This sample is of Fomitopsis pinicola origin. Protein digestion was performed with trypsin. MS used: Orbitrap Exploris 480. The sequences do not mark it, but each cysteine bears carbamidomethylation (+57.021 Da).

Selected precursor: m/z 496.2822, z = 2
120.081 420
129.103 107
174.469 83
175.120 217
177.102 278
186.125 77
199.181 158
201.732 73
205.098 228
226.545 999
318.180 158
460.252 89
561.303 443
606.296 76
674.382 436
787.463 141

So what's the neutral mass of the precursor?
By the relation M = (m/z − 1.00728) × 2, M is 990.550 Da.

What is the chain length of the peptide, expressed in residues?
The peptide has 9 residues.

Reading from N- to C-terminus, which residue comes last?
It is arginine (R).

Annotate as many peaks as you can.
y1 +R: 175.120
y4 +IGD: 460.252
y5 +T: 561.303
y6 +I: 674.382
y7 +L: 787.463
b2 +GF: 205.098
b3 +L: 318.180
a2: 177.102
immonium F: 120.081

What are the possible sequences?
GFLITIGDR [high]

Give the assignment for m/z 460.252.
That peak, m/z 460.252, is y4: the last 4 residues (IGDR), charge 1+.

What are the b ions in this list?
b2 and b3.